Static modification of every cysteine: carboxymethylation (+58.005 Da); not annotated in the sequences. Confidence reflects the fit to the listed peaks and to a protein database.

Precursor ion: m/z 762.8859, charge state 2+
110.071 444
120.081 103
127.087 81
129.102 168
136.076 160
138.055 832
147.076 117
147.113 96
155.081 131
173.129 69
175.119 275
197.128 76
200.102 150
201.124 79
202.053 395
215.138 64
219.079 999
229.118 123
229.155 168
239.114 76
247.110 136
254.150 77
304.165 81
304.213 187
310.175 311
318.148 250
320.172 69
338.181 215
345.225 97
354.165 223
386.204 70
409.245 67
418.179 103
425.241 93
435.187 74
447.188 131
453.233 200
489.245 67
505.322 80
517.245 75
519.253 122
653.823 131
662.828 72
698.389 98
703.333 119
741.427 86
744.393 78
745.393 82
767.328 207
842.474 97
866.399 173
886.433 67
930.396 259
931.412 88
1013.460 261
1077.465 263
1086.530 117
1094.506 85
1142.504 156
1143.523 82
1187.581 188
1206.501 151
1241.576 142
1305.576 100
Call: SLHTEDTPALDVAR
How sure: secure, 99%
Calculated mass: 1523.7580 Da; Intensity explained: 19%; Bonds covered: 7 of 13; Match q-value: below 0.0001; Organism: Callithrix jacchus; Observed mass: 1523.757 Da; Order taken from the database: S1-L2, E5-D6, P8-D11, V12-A13
Identified fragments:
110.071: Imm-H
173.129: a2
175.119: y1
201.124: b2
320.172: b3-H2O
338.181: b3
345.225: y3
653.823: y12-H2O^2
662.828: y12^2
741.427: y7
842.474: y8
1086.530: y10
1187.581: y11

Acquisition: Organisms in this study: Callithrix jacchus and Mus musculus. Recorded for this sample: health: normal; time: adult; extract: postsynaptic density fraction. Digestion enzyme: trypsin. Acquisition details: instrument Q Exactive HF-X, fragmentation HCD.